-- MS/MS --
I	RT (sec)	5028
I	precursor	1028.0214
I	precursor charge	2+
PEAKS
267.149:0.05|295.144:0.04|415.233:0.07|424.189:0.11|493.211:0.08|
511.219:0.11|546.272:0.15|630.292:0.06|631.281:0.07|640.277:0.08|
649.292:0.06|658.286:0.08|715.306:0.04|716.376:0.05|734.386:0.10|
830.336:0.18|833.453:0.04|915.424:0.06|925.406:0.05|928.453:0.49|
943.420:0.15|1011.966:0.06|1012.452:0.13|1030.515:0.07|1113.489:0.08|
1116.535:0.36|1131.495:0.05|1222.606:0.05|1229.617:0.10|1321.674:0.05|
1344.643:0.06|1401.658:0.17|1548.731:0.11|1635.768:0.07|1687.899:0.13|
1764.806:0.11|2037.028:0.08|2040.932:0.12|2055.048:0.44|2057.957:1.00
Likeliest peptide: LLLC(+71.04)LLM(+15.99)TSC(+71.04)DLSDQTK
How sure: 0.60
Close rivals: none
Peaks accounted for:
658.286 y(11)(2+)

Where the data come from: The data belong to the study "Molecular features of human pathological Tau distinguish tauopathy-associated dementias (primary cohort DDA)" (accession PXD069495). The sample originates from Homo sapiens. Digestion enzyme: trypsin. MS/MS acquired on timsTOF Pro.